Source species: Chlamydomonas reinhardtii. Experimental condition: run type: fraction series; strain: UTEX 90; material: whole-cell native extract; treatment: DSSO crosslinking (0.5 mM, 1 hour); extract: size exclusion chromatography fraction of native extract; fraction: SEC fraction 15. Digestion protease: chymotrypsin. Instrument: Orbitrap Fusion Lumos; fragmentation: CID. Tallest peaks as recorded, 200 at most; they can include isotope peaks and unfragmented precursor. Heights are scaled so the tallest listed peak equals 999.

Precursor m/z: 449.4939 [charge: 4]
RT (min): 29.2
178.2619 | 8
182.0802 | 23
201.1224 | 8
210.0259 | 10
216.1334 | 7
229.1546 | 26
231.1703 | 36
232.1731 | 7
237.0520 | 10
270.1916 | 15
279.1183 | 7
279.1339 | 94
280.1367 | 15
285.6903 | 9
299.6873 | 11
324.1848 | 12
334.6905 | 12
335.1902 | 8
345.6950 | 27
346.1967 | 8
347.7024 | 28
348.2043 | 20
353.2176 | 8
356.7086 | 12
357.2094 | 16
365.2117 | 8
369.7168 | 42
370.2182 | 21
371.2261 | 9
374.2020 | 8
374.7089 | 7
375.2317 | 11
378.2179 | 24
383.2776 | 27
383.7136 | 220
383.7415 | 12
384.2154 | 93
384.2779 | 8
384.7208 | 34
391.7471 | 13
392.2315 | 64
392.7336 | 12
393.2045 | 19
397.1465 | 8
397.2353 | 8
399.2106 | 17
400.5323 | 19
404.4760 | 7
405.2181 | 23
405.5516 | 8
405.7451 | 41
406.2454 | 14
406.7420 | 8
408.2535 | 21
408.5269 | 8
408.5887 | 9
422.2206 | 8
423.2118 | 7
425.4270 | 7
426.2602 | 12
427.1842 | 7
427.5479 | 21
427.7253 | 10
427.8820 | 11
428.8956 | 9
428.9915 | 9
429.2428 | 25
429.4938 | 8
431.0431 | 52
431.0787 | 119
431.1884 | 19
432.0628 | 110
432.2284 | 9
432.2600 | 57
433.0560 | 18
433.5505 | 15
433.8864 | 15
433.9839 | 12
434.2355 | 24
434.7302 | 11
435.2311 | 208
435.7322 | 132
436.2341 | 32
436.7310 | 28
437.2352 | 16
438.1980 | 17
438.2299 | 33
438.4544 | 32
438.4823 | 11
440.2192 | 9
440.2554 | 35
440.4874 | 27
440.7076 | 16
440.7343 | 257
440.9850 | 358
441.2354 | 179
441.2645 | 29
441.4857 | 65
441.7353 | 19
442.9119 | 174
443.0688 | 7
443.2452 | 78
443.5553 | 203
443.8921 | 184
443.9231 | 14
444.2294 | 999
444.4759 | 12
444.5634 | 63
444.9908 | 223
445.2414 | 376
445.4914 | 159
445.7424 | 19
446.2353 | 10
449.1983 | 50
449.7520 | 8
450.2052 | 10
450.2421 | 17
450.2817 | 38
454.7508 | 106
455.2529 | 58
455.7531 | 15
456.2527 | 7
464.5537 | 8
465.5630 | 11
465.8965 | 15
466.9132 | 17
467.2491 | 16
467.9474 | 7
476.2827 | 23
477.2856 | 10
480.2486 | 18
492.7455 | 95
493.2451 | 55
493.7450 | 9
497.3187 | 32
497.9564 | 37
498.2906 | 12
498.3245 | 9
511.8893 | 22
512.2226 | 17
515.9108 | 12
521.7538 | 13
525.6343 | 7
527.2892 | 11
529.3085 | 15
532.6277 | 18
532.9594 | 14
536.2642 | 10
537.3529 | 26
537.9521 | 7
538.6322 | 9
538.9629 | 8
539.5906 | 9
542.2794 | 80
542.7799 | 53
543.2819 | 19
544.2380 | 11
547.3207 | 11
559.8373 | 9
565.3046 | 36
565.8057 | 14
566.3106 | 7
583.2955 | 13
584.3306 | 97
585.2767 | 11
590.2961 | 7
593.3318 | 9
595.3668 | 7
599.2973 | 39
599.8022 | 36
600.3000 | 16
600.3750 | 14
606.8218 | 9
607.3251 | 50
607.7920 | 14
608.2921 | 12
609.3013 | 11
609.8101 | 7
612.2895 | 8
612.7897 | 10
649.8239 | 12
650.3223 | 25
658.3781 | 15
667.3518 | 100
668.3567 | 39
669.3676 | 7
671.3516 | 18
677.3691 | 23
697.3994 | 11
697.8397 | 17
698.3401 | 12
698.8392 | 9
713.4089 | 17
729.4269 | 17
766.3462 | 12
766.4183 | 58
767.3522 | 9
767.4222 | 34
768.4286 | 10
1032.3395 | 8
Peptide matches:
1. RLLNTNVDGKNKIM(+15.99)Y (very strong, 99%)
Elemental formula: C77H131N23O24S
Calculated mass: 1793.9458 Da
Precursor error: +0.4 ppm
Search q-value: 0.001
Fragment annotation:
  182.08 y1
  270.19 b2
  299.69 b5++
  347.70 b6-H2O++
  348.20 b6-H2O++ iso1
  356.71 b6++
  383.28 b3
  397.24 b7-H2O++
  433.55 y11+++
  433.89 y11+++ iso1
  435.23 y7++
  435.73 y7++ iso1
  436.23 y7++ iso2
  444.99 precursor-H2O++++
  445.24 precursor-NH3++++
  445.49 precursor-NH3++++ iso1
  445.74 precursor-NH3++++ iso2
  454.75 b8-H2O++
  455.25 b8-H2O++ iso1
  455.75 b8-H2O++ iso2
  456.25 b8-H2O++ iso3
  492.75 y8++
  493.25 y8++ iso1
  493.75 y8++ iso2
  497.32 b4
  498.32 b4 iso1
  538.63 b14+++
  538.96 b14+++ iso1
  542.28 y9++
  542.78 y9++ iso1
  543.28 y9++ iso2
  590.30 y10-H2O++
  599.30 y10++
  599.80 y10++ iso1
  600.30 y10++ iso2
  649.82 y11++
  697.84 y12-H2O++
  698.34 y12-H2O++ iso1
  698.84 y12-H2O++ iso2